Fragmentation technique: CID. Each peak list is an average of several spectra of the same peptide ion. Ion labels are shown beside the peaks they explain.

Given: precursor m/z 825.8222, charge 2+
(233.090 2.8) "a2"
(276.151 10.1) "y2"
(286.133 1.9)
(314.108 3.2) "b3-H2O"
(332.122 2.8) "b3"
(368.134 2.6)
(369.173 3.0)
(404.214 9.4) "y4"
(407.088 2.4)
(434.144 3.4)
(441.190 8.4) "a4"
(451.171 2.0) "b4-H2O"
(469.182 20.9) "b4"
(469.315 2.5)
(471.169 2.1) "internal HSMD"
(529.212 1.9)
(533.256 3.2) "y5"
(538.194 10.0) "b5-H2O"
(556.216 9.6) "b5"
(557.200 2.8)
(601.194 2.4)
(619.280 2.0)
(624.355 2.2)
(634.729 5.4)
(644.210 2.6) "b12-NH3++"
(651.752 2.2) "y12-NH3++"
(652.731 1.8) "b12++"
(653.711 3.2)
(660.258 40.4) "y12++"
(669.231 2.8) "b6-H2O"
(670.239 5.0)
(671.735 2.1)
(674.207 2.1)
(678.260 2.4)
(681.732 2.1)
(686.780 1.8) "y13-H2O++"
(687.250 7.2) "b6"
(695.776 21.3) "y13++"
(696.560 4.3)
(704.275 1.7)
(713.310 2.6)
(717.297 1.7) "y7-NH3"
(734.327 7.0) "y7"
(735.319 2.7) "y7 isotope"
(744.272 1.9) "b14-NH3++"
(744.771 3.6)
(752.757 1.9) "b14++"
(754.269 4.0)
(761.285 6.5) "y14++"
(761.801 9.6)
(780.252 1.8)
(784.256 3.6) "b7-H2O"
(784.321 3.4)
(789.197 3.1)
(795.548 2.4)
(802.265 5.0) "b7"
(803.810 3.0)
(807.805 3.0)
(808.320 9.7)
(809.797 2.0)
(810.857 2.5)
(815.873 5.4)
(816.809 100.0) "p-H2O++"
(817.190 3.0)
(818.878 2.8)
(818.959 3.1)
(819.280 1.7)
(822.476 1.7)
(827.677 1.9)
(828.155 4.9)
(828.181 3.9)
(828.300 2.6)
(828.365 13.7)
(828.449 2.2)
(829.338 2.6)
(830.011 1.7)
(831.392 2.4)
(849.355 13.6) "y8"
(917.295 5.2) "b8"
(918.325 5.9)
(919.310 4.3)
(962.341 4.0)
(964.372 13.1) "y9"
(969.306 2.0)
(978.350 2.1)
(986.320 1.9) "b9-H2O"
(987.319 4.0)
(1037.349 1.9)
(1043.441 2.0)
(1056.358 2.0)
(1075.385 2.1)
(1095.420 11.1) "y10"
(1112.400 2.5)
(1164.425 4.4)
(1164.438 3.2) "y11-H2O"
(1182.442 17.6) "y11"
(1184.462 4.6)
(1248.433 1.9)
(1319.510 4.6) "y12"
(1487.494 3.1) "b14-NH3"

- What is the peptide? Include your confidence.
  EMAHSMDDSNEGAEK (0.99)

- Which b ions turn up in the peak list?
  b3, b4, b5, b6, b7, b8, b12 and b14.

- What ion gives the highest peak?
  What appears at m/z 816.809 is p-H2O++, namely the whole peptide after loss of water.

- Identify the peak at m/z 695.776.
  That peak, m/z 695.776, is y13++: the last 13 residues (AHSMDDSNEGAEK), charge 2+.